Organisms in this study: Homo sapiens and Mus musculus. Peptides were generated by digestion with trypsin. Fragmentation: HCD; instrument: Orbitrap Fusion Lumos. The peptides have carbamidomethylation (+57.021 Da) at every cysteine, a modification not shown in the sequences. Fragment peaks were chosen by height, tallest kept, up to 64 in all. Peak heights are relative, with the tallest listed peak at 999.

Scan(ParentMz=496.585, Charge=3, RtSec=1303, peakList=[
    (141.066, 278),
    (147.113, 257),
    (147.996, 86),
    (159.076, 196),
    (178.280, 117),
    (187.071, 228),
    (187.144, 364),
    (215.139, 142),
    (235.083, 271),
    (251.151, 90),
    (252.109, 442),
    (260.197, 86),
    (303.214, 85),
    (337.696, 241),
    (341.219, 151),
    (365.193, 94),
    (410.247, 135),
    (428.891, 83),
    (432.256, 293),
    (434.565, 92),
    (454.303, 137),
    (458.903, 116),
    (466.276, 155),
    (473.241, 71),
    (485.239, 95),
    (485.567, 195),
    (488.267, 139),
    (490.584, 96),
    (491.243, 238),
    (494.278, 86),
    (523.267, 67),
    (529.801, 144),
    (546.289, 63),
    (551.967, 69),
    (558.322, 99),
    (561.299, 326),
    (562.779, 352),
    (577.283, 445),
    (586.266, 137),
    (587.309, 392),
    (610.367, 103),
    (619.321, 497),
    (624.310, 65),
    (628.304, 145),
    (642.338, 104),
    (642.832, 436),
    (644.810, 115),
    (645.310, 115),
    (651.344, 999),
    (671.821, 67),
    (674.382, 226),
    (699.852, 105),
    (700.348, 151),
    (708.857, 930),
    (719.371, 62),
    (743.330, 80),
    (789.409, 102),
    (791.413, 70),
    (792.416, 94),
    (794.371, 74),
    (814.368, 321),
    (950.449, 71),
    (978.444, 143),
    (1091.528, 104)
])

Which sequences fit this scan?
1) ADQDRLDLEERK	99%

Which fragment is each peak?
y1+	147.113
a2+	159.076
b2+	187.071
y2+	303.214
y5++	337.696
y3+	432.256
y10+++	434.565
precursor-H2O+++	490.584
y8++	529.801
y4+	561.299
y9++	587.309
y10-H2O++	642.338
y10-NH3++	642.832
y10++	651.344
y5+	674.382
y11-H2O++	699.852
y11-NH3++	700.348
y11++	708.857
y6+	789.409
b7+	814.368